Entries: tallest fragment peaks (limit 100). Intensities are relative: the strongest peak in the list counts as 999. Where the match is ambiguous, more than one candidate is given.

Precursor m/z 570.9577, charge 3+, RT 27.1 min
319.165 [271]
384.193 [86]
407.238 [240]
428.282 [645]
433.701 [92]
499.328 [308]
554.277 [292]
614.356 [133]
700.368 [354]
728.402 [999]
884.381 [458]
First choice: HIVGM[Oxidation]TGDGVNDAPALK
Confidence: probable, 90%
Molecular formula: C72H119N21O25S
Precursor mass error: +6.2 ppm
Neutral mass: 1709.851 Da
Ion assignments: b6-H2O 2+ = 319.165; b4 = 407.238; y4 = 428.282; b9-H2O 2+ = 433.701; y5 = 499.328; b5 = 554.277; y6 = 614.356; y7 = 728.402; b9 = 884.381

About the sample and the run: Biological source: Arabidopsis thaliana. Experimental condition: strain: Col-0; time: 2.5 weeks growth; medium: soil, 16 hour photoperiod. The protease here was trypsin. The data come from Q Exactive.